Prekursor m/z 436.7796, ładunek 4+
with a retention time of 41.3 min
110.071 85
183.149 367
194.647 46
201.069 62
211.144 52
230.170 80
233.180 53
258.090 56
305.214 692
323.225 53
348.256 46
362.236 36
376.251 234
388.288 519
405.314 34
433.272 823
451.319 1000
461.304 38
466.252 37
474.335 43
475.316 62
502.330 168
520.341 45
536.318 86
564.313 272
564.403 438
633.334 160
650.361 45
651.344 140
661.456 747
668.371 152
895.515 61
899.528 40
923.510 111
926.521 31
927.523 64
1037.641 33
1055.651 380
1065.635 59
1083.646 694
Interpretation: [TMTpro]-AGMSK[TMTpro]PIK[TMTpro]
How sure: 99%
Not ruled out: none
Precursor error: -0.3 ppm | Matched intensity: 79% | Backbone bonds with an ion: 7 of 7 | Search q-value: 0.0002 | Taxon: Rattus norvegicus
Peak identities: 451.319 y1, 564.403 y2, 661.456 y3, 376.251 b1, 433.272 b2, 564.313 b3, 651.344 b4, 1083.646 b5, 633.334 b4-H2O, 1065.635 b5-H2O, 348.256 a1, 536.318 a3, 1055.651 a5, 183.149 int(PI-CO), 211.144 int(PI), 502.330 int(SK[TMTpro]-H2O), 520.341 int(SK[TMTpro]), 305.214 cleaved tag

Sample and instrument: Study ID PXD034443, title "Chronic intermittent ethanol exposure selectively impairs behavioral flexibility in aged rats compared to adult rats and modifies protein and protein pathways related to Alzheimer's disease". The sample material stems from Rattus norvegicus. Sample details: material: hippocampus; time: aged (70 weeks old at start); tmt mix: ethanol gavage and water gavage rats; fraction: 20. Protein cleavage by trypsin. Measurements were performed with Q Exactive HF as the instrument.